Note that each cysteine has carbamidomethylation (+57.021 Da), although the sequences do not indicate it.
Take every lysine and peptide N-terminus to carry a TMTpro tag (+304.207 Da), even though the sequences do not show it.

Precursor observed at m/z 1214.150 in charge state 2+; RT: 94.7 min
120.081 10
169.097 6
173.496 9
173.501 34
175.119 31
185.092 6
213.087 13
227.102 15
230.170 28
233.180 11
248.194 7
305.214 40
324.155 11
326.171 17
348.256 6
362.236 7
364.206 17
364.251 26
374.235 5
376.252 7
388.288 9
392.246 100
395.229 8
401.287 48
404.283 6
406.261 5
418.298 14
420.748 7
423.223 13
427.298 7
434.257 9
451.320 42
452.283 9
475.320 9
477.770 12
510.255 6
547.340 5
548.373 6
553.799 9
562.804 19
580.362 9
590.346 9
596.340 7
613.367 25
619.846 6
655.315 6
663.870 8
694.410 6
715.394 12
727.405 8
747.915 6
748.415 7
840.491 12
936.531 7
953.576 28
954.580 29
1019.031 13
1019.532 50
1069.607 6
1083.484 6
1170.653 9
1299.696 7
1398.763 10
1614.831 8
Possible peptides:
* SPPEVSEVETDLGAVPDLLR, probability 90%
Modified residues: only the fixed ones | Monoisotopic mass: 2426.2865 Da | Cleavages seen: 7 of 19 | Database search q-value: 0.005 | Observed mass: 2426.285 Da | Order taken from the database: P2-E4, V5-D11, G13-V15, P16-D17
Fragment annotation: y1 175.119, whole tag 305.214, int. PPE 324.155, int. PEV 326.171, a1 364.251, b1 392.246, y3 401.287, int. PPEV 423.223, int. PPEVS 510.255, y5-NH3 596.340, y5 613.367, b4 715.394, y8 840.491, y9 953.576, y9 isotope 954.580

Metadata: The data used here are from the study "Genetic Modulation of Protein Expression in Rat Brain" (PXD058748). The sample material stems from Rattus norvegicus. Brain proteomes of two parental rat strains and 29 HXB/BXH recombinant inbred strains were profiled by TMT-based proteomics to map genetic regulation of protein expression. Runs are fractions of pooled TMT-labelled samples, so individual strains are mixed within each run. Sample details: material: whole brain. Digestion protease: trypsin. Which instrument and fragmentation? Orbitrap Fusion and HCD.